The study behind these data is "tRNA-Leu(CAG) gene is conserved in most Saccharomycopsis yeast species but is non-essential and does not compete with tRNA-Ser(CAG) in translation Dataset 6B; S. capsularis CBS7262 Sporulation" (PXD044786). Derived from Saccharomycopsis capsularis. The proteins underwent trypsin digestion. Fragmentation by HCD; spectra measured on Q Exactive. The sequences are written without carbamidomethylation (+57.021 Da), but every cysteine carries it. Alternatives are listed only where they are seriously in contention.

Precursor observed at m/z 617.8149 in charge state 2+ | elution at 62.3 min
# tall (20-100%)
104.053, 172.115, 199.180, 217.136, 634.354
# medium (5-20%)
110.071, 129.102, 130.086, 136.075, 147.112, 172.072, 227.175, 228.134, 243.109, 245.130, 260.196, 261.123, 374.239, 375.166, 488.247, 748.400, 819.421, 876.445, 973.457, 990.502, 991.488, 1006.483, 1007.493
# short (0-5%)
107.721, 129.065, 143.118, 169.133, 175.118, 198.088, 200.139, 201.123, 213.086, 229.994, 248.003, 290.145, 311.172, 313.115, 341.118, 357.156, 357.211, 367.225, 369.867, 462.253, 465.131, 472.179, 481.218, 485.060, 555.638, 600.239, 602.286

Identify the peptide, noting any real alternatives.
MLNGANPYNIK [99%]

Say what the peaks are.
147.112 → y(1)
260.196 → y(2)
374.239 → y(3)
634.354 → y(5)
748.400 → y(6)
819.421 → y(7)
876.445 → y(8)
990.502 → y(9)
245.130 → b(2)
129.102 → y(1)-18
130.086 → y(1)-17
357.211 → y(3)-17
973.457 → y(9)-17
217.136 → a(2)
129.065 → GA internal
172.072 → NG internal
200.139 → LN-28 internal
228.134 → LN internal
243.109 → NGA internal
261.123 → PY internal
375.166 → NPY internal
488.247 → PYNI internal
104.053 → immonium M
136.075 → immonium Y

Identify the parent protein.
Phosphatidyl synthase (DASC09_042110, A0AAV5QQN8, Saccharomycopsis crataegensis), residues 121 to 131.

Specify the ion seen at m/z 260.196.
The peak at m/z 260.196 is the ion y(2), which here means the last 2 residues (IK), charge 1+.